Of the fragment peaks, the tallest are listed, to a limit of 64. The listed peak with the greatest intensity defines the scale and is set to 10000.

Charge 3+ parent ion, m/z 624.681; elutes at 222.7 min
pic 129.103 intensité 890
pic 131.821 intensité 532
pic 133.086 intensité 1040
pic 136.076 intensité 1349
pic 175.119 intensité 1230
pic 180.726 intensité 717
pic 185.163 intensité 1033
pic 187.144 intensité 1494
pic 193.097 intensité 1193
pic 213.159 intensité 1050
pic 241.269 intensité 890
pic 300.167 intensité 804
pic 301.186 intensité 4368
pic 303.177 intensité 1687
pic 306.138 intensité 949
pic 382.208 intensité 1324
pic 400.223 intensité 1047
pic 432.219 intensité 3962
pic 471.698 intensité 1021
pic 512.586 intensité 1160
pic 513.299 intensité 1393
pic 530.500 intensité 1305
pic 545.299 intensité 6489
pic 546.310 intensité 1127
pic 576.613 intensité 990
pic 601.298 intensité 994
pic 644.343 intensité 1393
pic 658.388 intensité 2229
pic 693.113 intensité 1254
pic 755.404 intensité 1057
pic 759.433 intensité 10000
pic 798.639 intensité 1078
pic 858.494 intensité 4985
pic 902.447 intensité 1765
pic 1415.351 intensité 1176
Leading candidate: (carb)-EKVLMQELVTLIEQR (99%)
Mods: carbamylation on the N-terminus
Chemical formula: C81H142N22O26S
Matched intensity: 58%
Cleavages seen: 10 of 14
From protein: MICAL-like protein 1 (MICALL1, Q8N3F8)
Neutral mass: 1871.021 Da
Peak identities: {"175.12": "y1", "303.18": "y2", "432.22": "y3", "545.30": "y4", "658.39": "y5", "759.43": "y6", "858.49": "y7", "400.22": "b3", "513.30": "b4", "644.34": "b5", "382.21": "b3-H2O", "185.16": "internal VL-CO", "213.16": "internal VL"}

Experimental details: Sample origin: Homo sapiens. Sample conditions: strain: LoVo. The digesting enzyme was trypsin. Fragmentation was carried out by HCD.